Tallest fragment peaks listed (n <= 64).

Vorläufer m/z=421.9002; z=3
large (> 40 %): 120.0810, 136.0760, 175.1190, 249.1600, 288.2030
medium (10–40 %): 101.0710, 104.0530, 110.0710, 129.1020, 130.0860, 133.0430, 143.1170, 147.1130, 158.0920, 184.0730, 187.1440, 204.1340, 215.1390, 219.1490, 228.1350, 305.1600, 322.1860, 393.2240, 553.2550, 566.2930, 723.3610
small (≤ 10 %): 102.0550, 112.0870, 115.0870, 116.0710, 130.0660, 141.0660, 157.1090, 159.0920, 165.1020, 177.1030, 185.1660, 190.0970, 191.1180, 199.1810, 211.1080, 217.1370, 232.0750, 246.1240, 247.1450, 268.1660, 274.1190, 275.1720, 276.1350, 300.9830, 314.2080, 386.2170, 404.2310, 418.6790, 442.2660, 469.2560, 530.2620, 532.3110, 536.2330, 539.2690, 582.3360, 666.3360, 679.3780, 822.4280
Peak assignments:
101.07 immonium Q
112.09 immonium R-NH3
120.08 immonium F
133.04 immonium C(cam)
157.11 y1-H2O+
158.09 y1-NH3+
175.12 y1+
187.14 a2+
215.14 b2+
228.14 int(VQ)
232.08 int(C(+57.02)A)
305.16 y2-NH3+
314.21 b3+
322.19 y2+
393.22 y3+
442.27 b4+
536.23 y4-NH3+
553.26 y4+
666.34 y5+
723.36 y6+
822.43 y7+
Ranking: {"TLVQVGLC(+57.02)AFR": "99%"}
Mods: carbamidomethylation on C8 | Elemental formula: C56H94N16O15S | Explained intensity: 45% | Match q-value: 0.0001 | From protein: Eukaryotic translation initiation factor 3 subunit C (nip-1, Q7SBD4) | Position in protein: 552-562 | Species: Neurospora crassa | Residues the ladder does not order: T1-L2

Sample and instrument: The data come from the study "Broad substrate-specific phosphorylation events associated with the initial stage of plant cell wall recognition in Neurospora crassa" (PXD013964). In terms of species, the sample is from Neurospora crassa. The sample: strain: FGSC 2489; genotype: wild type; medium: Vogel's salts, pre-grown on 2% sucrose; treatment: glucomannodextrins; dose: 2 mM; time: 2 minute. The digestion used trypsin. Source instrument: Q Exactive.